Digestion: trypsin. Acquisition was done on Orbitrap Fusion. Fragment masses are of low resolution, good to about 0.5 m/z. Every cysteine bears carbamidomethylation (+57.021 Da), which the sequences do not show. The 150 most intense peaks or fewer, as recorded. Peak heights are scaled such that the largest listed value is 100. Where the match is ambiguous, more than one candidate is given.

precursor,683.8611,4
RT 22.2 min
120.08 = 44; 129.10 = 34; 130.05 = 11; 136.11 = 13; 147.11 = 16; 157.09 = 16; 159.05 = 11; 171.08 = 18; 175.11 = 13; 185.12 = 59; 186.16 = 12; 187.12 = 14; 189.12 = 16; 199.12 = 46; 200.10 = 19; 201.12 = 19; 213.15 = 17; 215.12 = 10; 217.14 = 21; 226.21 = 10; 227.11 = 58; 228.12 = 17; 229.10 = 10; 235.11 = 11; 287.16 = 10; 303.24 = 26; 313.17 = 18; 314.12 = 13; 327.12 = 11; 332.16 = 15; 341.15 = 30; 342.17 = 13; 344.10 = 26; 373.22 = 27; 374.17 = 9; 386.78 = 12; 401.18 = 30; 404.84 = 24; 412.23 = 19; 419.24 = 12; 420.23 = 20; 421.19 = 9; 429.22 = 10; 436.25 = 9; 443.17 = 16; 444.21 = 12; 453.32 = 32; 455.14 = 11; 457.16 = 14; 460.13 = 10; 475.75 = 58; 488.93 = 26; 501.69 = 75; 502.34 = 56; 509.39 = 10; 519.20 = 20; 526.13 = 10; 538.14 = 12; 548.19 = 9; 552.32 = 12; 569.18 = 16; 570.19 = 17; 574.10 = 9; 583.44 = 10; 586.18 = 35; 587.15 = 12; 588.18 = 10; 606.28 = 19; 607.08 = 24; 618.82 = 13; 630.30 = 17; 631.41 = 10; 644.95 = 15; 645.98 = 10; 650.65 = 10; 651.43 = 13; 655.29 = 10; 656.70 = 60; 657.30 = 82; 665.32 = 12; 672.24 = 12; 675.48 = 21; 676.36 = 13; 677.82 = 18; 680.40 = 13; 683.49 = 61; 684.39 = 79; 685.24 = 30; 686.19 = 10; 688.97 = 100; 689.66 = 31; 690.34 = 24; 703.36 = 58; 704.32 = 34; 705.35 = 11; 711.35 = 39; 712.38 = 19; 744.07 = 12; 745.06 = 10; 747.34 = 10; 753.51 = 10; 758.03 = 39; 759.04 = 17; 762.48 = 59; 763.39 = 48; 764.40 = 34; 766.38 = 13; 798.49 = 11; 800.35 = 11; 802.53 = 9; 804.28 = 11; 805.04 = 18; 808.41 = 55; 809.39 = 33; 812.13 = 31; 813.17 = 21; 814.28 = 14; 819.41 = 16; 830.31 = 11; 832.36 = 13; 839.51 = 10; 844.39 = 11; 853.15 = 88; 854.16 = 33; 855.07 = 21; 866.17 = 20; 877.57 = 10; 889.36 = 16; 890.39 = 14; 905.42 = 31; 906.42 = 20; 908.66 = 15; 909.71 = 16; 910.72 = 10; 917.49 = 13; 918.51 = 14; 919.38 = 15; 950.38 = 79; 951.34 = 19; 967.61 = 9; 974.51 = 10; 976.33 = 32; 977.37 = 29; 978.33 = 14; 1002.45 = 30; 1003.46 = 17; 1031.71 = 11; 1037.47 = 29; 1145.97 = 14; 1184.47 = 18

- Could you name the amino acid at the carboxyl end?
  Lysine [K].

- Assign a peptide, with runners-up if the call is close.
  TDPEPMDIEPPPKPSVPPPPIKPEK (confidence 99%)

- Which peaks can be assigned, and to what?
  129.10: y1-H2O, 147.11: y1, 217.14: b2, 373.22: y3, 374.17: y3 13C, 443.17: b4, 453.32: y8^2, 711.35: y6, 712.38: y6 13C, 808.41: y7, 809.39: y7 13C, 853.15: y16^2, 905.42: y8, 906.42: y8 13C, 917.49: y17^2, 1002.45: y9, 1003.46: y9 13C, 1031.71: y19^2

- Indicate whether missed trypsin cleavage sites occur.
  None.

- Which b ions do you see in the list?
  b2 and b4.

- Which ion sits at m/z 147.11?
  m/z 147.11 is assigned as y1, that is, the last residue (K), charge 1+.

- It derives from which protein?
  Brahma-associated protein 111kD (Bap111, Q9BIW6, Drosophila melanogaster), residues 422 to 446; it is shared, with other genes numbering 1.